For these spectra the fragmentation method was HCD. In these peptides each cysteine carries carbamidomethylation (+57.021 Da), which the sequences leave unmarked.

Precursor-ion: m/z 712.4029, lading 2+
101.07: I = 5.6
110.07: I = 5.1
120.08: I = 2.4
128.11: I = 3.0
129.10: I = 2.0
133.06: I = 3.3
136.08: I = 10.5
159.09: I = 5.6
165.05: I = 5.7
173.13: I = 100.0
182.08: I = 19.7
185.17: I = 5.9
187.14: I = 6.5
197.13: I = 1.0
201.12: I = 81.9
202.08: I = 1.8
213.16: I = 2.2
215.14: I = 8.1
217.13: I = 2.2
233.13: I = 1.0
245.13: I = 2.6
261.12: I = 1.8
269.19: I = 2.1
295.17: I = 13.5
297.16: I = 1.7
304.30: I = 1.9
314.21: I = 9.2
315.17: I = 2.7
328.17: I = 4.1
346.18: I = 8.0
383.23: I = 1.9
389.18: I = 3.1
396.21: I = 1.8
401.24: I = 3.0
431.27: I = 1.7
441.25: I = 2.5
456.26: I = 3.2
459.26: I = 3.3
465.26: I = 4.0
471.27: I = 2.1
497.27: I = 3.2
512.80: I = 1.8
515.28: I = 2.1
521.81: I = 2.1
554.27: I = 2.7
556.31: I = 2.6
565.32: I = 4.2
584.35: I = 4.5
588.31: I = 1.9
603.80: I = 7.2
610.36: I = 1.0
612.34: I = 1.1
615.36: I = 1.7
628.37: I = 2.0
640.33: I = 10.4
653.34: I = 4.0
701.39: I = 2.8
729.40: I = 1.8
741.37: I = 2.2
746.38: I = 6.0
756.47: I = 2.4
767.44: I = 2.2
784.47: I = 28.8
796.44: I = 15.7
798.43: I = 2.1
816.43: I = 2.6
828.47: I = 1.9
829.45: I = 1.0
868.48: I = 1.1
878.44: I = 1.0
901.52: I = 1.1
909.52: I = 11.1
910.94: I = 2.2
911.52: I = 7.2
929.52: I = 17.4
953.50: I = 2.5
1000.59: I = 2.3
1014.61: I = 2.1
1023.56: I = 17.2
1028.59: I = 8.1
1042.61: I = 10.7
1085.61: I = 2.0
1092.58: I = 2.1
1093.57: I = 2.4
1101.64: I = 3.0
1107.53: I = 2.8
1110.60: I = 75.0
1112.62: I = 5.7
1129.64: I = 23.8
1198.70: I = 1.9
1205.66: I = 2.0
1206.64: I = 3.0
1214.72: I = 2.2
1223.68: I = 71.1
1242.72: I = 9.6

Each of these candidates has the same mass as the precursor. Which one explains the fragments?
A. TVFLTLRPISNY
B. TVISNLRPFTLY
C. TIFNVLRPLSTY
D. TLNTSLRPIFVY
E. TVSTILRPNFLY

B fits best. The counts of b and y ions that match are 5 for A, 20 for B, 3 for C, 3 for D and 9 for E.

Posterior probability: 0.99
Assignments: 182.08 is y1, 295.17 is y2, 396.21 is y3, 640.33 is y5, 796.44 is y6, 909.52 is y7, 1023.56 is y8, 1110.60 is y9, 1223.68 is y10, 612.34 is y10^2, 201.12 is b2, 314.21 is b3, 401.24 is b4, 515.28 is b5, 628.37 is b6, 784.47 is b7, 1028.59 is b9, 1129.64 is b10, 565.32 is b10^2, 1242.72 is b11, 1092.58 is y9-H2O, 1093.57 is y9-NH3, 1205.66 is y10-H2O, 383.23 is b4-H2O, 497.27 is b5-H2O, 610.36 is b6-H2O, 767.44 is b7-NH3, 556.31 is b10-H2O^2, 173.13 is a2, 756.47 is a7, 1000.59 is a9, 1101.64 is a10, 1214.72 is a11, 185.17 is int(VI-CO), 187.14 is int(TL-CO), 197.13 is int(TL-H2O), 202.08 is int(SN), 213.16 is int(VI), 215.14 is int(TL), 217.13 is int(PF-CO), 245.13 is int(PF), 297.16 is int(ISN-H2O), 315.17 is int(ISN), 328.17 is int(PFT-H2O), 346.18 is int(PFT), 459.26 is int(PFTL), 471.27 is int(SNLR), 120.08 is imm(F), 136.08 is imm(Y)